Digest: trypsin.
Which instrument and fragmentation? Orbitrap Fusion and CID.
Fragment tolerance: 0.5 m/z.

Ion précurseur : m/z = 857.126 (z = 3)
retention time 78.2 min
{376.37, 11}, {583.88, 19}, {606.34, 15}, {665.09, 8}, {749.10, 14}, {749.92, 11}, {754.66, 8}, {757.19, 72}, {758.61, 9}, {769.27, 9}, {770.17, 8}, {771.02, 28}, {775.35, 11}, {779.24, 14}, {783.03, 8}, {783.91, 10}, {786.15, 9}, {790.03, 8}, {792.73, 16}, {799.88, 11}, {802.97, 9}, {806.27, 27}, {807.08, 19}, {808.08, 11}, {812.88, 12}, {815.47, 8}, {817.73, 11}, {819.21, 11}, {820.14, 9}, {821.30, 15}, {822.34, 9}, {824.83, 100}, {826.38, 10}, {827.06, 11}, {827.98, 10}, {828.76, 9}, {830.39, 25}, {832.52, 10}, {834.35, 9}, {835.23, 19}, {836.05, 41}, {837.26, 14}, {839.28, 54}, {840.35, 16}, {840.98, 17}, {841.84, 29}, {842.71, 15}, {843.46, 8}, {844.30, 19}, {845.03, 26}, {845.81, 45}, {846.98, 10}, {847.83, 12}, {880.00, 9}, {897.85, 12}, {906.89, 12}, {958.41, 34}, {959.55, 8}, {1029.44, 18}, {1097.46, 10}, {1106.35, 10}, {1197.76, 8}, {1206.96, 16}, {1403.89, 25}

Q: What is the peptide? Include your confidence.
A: [TMT6plex]-QFTPC[Carbamidomethyl]QLLADHANSPNK[Acetyl]K[TMT6plex]
Match confidence: confident, 99%

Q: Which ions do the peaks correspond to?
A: y8++ = 583.88 | b3+ = 606.34 | y4+ = 757.19 | b11++ = 771.02 | y12++ = 790.03 | b12++ = 806.27 | y5-H2O+ = 826.38 | y5+ = 844.30 | b14++ = 906.89 | y6+ = 958.41 | y6+ isotope = 959.55 | y7+ = 1029.44 | b17++ or y17-H2O++ = 1097.46 | y17++ = 1106.35

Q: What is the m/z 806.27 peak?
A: At m/z 806.27: b12++, corresponding to the first 12 residues (QFTPCQLLADHA), charge 2+.

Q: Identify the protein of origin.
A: Trifunctional enzyme subunit alpha, mitochondrial (HADHA, P40939), residues 743 to 760.

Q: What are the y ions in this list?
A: y4, y5, y6, y7, y8, y12 and y17.

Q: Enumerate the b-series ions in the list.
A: b3, b11, b12 and b14.